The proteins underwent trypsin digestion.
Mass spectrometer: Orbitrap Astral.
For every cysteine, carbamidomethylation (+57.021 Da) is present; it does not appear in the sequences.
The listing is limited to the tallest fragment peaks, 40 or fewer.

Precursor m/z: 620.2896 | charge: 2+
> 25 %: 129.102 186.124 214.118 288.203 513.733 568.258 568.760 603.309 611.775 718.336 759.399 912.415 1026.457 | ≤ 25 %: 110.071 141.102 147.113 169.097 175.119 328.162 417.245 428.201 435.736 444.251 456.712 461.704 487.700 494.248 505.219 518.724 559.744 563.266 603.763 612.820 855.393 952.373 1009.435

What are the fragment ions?
y(1) at 175.119, y(2) at 288.203, y(3) at 417.245, y(5) at 603.309, y(6) at 718.336, y(7) at 855.393, y(7)++ at 428.201, y(8) at 912.415, y(8)++ at 456.712, y(9) at 1026.457, y(9)++ at 513.733, y(10)++ at 563.266, b(2) at 214.118, b(3) at 328.162, b(9) at 952.373, y(9)-NH3 at 1009.435, b(5)-NH3 at 505.219, a(2) at 186.124, prec-NH3++ at 611.775, immonium H at 110.071

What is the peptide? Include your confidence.
NVNGHDADEIR
Estimated probability: 0.99

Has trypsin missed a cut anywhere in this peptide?
Count: 0.

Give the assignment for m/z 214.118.
The ion b(2) accounts for m/z 214.118: the first 2 residues (NV), charge 1+.

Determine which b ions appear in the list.
b2, b3 and b9.